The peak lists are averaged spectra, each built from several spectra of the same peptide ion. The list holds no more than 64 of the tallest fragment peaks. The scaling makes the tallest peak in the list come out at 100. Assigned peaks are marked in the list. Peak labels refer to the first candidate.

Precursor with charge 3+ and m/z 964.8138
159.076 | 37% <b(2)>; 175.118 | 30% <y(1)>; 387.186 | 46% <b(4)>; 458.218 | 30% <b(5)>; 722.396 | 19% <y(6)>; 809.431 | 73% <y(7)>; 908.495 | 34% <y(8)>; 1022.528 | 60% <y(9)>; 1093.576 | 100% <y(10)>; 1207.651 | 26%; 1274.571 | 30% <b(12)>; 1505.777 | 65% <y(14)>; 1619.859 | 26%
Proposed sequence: TGLDAQQTNMDVIANNLANVSTNGFKR (confidence 0.90)
Molecular formula: C120H198N38O43S
Calculated mass: 2891.4196 Da
Share of listed intensity explained: 91%
Backbone bonds with an ion: 11 of 26
Protein match: Flagellar basal-body rod protein FlgG (flgG, P0ABX5)
Order not fixed by the main ion series: T1-G2, L3-D4, Q6-V12, A14-L17, T22-K26

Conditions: Sample: Escherichia coli. Ion dissociation was performed by HCD.